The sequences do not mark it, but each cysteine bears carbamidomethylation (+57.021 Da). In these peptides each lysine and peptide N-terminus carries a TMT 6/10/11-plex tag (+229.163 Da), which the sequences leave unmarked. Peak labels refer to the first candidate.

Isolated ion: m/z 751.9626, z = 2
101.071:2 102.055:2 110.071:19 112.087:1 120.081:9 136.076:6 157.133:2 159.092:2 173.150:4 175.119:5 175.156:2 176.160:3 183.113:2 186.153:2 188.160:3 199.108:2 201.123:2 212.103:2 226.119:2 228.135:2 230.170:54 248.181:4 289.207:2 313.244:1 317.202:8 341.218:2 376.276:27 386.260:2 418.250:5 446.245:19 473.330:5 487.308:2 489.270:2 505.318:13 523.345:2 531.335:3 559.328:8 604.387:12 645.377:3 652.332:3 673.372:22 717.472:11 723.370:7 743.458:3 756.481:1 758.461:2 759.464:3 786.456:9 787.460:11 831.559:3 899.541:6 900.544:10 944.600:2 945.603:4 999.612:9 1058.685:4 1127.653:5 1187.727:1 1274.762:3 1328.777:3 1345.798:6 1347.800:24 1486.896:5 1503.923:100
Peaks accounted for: 376.276 is y(1) +K, 505.318 is y(2) +E, 604.387 is y(3) +V, 717.472 is y(4) +L, 944.600 is y(6) +NL, 317.202 is b(1) +S, 446.245 is b(2) +E, 559.328 is b(3) +L, 673.372 is b(4) +N, 786.456 is b(5) +L, 899.541 is b(6) +L, 1127.653 is b(8) +VE, 487.308 is y(2)-H2O, 289.207 is a(1), 418.250 is a(2), 531.335 is a(3), 645.377 is a(4), 758.461 is a(5), 341.218 is int. LNL, 102.055 is Imm-E, 230.170 is tag ion
First choice: SELNLLVEK
Est. probability: 99%
Molecular formula: C62[13C]8H121N13[15N]2O20
Monoisotopic mass: 1501.9121 Da
Precursor mass error: -1.0 ppm
Source protein: Microtubule-actin cross-linking factor 1, isoforms 1/2/3/4/5 (MACF1, Q9UPN3)
Measured neutral mass: 1501.911 Da

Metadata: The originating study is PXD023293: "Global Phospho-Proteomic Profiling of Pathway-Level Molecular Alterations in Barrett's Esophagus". Sample organism: Homo sapiens. Experimental condition: material: esophageal biopsy; multiplexed: Barrett's esophagus, paired adjacent normal and non-Barrett's control biopsies. Protein cleavage by trypsin. The peptides were measured on Q Exactive HF-X. These are deconvoluted peaks, so an ion of higher charge, the precursor included, can appear at its 1+ m/z.